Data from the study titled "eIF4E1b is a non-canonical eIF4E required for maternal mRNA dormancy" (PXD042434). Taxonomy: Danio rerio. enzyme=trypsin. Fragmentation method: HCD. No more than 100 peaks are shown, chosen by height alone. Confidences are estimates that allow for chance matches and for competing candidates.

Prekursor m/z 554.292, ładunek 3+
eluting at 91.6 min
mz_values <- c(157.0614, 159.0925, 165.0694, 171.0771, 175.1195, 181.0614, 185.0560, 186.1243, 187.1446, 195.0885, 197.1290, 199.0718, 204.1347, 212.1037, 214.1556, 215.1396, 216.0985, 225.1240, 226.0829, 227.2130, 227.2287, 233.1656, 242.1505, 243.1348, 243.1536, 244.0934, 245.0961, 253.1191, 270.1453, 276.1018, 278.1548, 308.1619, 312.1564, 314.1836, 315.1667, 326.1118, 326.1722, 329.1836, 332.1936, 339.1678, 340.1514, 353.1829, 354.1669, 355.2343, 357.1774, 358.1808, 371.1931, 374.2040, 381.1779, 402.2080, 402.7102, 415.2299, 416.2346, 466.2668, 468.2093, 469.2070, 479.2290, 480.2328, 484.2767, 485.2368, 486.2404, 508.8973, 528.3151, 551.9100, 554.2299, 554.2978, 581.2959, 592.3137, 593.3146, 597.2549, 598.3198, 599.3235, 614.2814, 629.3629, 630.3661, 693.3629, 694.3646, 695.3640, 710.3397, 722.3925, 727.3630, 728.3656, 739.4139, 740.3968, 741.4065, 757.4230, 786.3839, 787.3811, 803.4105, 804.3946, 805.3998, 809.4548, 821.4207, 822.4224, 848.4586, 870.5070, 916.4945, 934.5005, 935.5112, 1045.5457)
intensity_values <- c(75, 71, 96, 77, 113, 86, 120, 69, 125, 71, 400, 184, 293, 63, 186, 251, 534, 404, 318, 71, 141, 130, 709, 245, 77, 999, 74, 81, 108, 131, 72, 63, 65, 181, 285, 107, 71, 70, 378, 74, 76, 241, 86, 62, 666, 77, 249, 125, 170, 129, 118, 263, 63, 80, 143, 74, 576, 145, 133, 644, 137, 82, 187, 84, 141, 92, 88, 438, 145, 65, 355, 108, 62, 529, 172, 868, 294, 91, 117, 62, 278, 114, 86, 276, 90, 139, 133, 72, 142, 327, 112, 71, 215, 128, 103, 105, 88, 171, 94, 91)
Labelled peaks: y2 +GK 204.1347 | y3 +Q 332.1936 | y4 +M[Oxidation] 479.2290 | y5 +L 592.3137 | y6 +T 693.3629 | y7 +Q 821.4207 | y8 +L 934.5005 | b2 +NE 244.0934 | b3 +L 357.1774 | b4 +Q 485.2368 | b5 +I 598.3198 | b6 +E 727.3630 | y2-18 186.1243 | y3-18 314.1836 | y3-17 315.1667 | y4-64 415.2299 | y5-64 528.3151 | y6-64 629.3629 | y7-64 757.4230 | y7-18 803.4105 | y7-17 804.3946 | y7-18^2 402.2080 | y8-64 870.5070 | y8-18 916.4945 | y9-18 1045.5457 | b2-18 226.0829 | b3-18 339.1678 | b3-17 340.1514 | b4-17 468.2093 | b5-17 581.2959 | b6-17 710.3397 | a2 216.0985 | a3 329.1836 | internal TL-28 187.1446 | internal TL-18 197.1290 | internal LQ-28 214.1556 | internal TL 215.1396 | internal EL-18 225.1240 | internal LQ 242.1505 | internal EL 243.1348 | internal M[Oxidation]Q 276.1018 | internal ELQ-18 353.1829 | internal LQI 355.2343 | internal ELQ 371.1931 | internal ELQI 484.2767 | internal LQ 13C 243.1536 | b2 13C 245.0961 | b3 13C 358.1808 | y7-18^2 13C 402.7102 | y4-64 13C 416.2346 | y4 13C 480.2328 | b4 13C 486.2404 | y5 13C 593.3146 | b5 13C 599.3235 | y6-64 13C 630.3661 | y6 13C 694.3646 | y6 13C2 695.3640 | b6 13C 728.3656 | y7-17 13C 805.3998 | y7 13C 822.4224 | y8 13C 935.5112
Ranking:
* NELQIELQTLM[Oxidation]QGK | very strong
Modified residues: oxidation on M11; Elemental formula: C70H121N19O25S; Calculated monoisotopic mass: 1659.8502 Da; Cleavages seen: 11 of 13; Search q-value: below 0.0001; Protein: Myosin-9 isoform X1 (myh9b, A0AC58J082); Residues: 1230-1243; Residues whose order the peaks leave open: N1-E2, G13-K14